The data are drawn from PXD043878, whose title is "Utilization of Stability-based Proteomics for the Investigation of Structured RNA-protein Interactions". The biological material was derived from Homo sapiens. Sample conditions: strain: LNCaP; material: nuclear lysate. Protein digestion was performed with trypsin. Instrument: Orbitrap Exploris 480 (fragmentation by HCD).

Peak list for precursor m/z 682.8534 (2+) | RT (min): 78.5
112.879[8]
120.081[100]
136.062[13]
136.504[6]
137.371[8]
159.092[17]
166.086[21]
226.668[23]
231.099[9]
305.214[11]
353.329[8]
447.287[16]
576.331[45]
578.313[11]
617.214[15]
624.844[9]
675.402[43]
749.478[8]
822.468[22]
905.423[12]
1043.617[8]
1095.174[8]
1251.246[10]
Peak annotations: y1 166.086, b2 447.287, b3 576.331, b4 675.402, b5 822.468, ET internal 231.099, imm(F) 120.081, intact tag 305.214
Rank 1: (+304.21)-AAEVFFETF
Estimated confidence: 0.99
Molecular formula: C60[13C]7H94N10[15N]2O18
Intensity explained: 62%
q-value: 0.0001
Measured neutral mass: 1363.692 Da
Termini: one end was not made by the enzyme
Order taken from the database: A1-A2, F6-T8